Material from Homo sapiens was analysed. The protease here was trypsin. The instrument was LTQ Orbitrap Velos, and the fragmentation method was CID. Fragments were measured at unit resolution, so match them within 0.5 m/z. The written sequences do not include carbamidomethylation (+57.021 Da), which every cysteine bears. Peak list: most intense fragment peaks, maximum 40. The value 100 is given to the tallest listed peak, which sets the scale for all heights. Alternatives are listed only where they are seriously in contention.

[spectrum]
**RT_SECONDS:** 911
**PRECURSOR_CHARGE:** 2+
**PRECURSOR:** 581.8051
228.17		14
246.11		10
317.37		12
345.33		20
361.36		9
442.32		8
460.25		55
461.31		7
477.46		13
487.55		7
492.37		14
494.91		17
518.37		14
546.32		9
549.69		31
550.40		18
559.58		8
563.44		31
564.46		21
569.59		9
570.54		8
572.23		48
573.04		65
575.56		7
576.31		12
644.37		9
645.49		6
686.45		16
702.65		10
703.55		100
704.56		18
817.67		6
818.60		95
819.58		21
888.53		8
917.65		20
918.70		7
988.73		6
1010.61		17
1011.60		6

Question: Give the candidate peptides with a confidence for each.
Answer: SSAVDPEPQVK[Label:13C(6)] (confident)

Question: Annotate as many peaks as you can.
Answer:
y(6) 703.55
y(7) 818.60
prec-H2O²⁺ 573.04
b(5) 460.25
y(7) 13C 819.58
y(8) 917.65
b(4) 345.33
y(6) 13C 704.56
b(10) 1010.61
y(9)²⁺ 494.91
b(7) 686.45
b(3)-H2O 228.17
y(4) 477.46
a(4) 317.37
b(3) 246.11
b(5)-H2O 442.32
b(5) 13C 461.31
y(8) 13C 918.70
y(9) 988.73
b(10) 13C 1011.60

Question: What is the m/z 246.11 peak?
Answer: Peak at m/z 246.11, assigned b(3): the first 3 residues (SSA), charge 1+.

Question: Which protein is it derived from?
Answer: Heterochromatin protein 1-binding protein 3 (HP1BP3, Q5SSJ5), residues 248 to 258.

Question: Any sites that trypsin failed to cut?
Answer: The peptide contains none.